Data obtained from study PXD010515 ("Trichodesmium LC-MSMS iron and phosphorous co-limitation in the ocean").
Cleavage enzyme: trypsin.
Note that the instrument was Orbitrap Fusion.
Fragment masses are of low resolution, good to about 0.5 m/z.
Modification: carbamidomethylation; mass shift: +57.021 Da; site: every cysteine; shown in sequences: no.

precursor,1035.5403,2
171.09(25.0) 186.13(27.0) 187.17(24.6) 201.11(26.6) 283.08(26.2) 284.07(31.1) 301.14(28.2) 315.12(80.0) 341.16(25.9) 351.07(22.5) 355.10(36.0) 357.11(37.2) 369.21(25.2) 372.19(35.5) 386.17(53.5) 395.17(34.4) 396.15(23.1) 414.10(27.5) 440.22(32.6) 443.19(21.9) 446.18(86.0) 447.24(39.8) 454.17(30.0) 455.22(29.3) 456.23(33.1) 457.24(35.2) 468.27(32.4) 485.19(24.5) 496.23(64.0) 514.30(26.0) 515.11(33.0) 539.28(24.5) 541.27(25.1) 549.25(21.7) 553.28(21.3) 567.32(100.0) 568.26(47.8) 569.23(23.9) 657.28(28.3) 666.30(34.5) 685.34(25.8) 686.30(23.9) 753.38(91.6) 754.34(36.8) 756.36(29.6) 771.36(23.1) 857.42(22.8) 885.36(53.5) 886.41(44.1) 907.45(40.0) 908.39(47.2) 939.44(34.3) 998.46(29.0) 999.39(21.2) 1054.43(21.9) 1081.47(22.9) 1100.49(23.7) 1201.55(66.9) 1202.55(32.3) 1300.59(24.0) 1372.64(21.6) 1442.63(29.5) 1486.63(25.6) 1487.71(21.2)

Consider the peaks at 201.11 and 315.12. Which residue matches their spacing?
Observed difference: 114.01. Matching residue: asparagine (N). Residue mass: 114.04.

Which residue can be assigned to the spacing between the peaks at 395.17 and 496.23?
The peaks are 101.06 apart, matching threonine (T) with residue mass 101.05.

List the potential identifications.
LSNVAVDAVFDSVSVATTFK 0.99

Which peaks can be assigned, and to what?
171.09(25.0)[n/a] 186.13(27.0)[n/a] 187.17(24.6)[n/a] 201.11(26.6)[b2] 283.08(26.2)[n/a] 284.07(31.1)[n/a] 301.14(28.2)[n/a] 315.12(80.0)[b3] 341.16(25.9)[n/a] 351.07(22.5)[n/a] 355.10(36.0)[n/a] 357.11(37.2)[n/a] 369.21(25.2)[n/a] 372.19(35.5)[n/a] 386.17(53.5)[a4] 395.17(34.4)[y3] 396.15(23.1)[n/a] 414.10(27.5)[b4] 440.22(32.6)[n/a] 443.19(21.9)[n/a] 446.18(86.0)[n/a] 447.24(39.8)[n/a] 454.17(30.0)[n/a] 455.22(29.3)[n/a] 456.23(33.1)[n/a] 457.24(35.2)[a5] 468.27(32.4)[b5-NH3] 485.19(24.5)[b5] 496.23(64.0)[y4] 514.30(26.0)[n/a] 515.11(33.0)[n/a] 539.28(24.5)[n/a] 541.27(25.1)[n/a] 549.25(21.7)[y5-H2O] 553.28(21.3)[n/a] 567.32(100.0)[y5] 568.26(47.8)[y5 isotope] 569.23(23.9)[n/a] 657.28(28.3)[n/a] 666.30(34.5)[y6] 685.34(25.8)[n/a] 686.30(23.9)[n/a] 753.38(91.6)[y7] 754.34(36.8)[y7 isotope] 756.36(29.6)[n/a] 771.36(23.1)[n/a] 857.42(22.8)[n/a] 885.36(53.5)[n/a] 886.41(44.1)[n/a] 907.45(40.0)[n/a] 908.39(47.2)[n/a] 939.44(34.3)[y9] 998.46(29.0)[b10-H2O] 999.39(21.2)[b10-H2O isotope] 1054.43(21.9)[y10] 1081.47(22.9)[n/a] 1100.49(23.7)[n/a] 1201.55(66.9)[y11] 1202.55(32.3)[y11 isotope] 1300.59(24.0)[y12] 1372.64(21.6)[n/a] 1442.63(29.5)[n/a] 1486.63(25.6)[y14] 1487.71(21.2)[y14 isotope]

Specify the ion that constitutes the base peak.
What appears at m/z 567.32 is y5, namely the last 5 residues (ATTFK), charge 1+.

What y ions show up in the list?
y3, y4, y5, y6, y7, y9, y10, y11, y12 and y14.